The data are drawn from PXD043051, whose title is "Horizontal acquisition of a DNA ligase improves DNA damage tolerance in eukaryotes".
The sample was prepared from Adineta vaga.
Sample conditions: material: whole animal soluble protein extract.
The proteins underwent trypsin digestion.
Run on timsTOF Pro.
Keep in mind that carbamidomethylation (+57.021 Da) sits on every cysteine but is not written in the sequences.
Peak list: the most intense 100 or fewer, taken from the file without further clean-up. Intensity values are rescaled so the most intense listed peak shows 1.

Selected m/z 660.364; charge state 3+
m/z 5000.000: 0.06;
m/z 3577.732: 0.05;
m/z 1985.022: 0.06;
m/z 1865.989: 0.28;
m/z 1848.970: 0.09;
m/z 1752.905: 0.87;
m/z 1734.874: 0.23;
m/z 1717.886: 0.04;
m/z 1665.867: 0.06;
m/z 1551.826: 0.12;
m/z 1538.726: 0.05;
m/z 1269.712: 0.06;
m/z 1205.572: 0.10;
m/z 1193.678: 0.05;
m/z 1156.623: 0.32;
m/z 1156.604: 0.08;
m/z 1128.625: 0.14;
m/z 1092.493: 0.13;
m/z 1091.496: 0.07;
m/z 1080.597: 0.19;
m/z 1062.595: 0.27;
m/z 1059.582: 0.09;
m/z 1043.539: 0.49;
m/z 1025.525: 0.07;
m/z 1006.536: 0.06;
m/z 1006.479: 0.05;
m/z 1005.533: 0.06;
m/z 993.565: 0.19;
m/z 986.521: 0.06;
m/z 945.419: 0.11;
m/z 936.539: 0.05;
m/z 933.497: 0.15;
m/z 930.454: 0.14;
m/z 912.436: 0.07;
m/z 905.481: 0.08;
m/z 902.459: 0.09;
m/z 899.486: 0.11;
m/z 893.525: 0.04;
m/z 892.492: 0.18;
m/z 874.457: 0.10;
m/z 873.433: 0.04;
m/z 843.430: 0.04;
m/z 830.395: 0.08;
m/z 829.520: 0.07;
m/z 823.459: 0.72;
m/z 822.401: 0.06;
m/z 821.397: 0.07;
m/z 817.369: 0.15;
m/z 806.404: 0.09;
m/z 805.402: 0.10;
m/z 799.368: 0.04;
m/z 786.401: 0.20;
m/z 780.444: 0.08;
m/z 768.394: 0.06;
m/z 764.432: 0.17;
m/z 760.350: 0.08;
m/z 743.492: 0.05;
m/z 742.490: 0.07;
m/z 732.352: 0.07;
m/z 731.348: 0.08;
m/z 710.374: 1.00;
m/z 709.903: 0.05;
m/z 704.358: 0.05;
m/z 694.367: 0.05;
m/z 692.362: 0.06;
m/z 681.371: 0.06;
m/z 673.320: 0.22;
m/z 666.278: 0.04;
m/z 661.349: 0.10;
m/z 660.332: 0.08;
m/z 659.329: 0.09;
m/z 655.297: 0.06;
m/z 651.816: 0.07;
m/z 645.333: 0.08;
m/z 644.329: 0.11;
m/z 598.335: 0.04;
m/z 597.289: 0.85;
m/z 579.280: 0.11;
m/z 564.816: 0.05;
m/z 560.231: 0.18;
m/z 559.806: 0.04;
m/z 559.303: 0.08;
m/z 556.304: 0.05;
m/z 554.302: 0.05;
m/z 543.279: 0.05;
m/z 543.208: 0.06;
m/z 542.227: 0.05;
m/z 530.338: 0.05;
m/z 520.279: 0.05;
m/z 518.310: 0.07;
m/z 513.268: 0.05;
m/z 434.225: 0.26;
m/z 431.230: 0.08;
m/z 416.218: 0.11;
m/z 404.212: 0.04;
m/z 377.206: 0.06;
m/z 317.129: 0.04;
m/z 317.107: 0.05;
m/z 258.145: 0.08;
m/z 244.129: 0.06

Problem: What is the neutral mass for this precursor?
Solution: 1978.070 Da, found by subtracting 1.00728 from the m/z and multiplying the difference by 3.

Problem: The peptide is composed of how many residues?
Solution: The peptide has 18 residues.

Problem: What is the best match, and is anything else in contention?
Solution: IISNDKDLSGIILYGTEK (confident)

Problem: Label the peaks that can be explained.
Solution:
244.129  DK internal
258.145  y(2)-H2O
317.107  SND internal
377.206  y(3)
416.218  y(4)-H2O
434.225  y(4)
513.268  b(10)-H2O^2
543.279  b(5)
579.280  y(5)-H2O
597.289  y(5)
692.362  y(6)-H2O
709.903  y(13)-H2O^2
710.374  y(6)
764.432  b(14)-H2O^2
768.394  b(7)-H2O
786.401  b(7)
823.459  y(7)
899.486  b(8)
933.497  y(17)^2
936.539  y(8)
986.521  b(9)
993.565  y(9)
1025.525  b(10)-H2O
1043.539  b(10)
1062.595  y(10)-H2O
1080.597  y(10)
1128.625  a(11)
1156.623  b(11)
1193.678  y(11)
1269.712  b(12)
1551.826  y(14)
1665.867  y(15)
1752.905  y(16)
1848.970  y(17)-NH3
1865.989  y(17)

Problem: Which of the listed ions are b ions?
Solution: b5, b7, b8, b9, b10, b11 and b12.

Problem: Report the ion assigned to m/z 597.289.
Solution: The ion observed at m/z 597.289 is y(5). It represents the last 5 residues (YGTEK), charge 1+.

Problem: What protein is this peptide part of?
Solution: Purine nucleoside phosphorylase (EDS130_LOCUS13182, A0A814EJI6, Adineta ricciae), residues 87 to 104 (not unique: other genes encoding it, 9).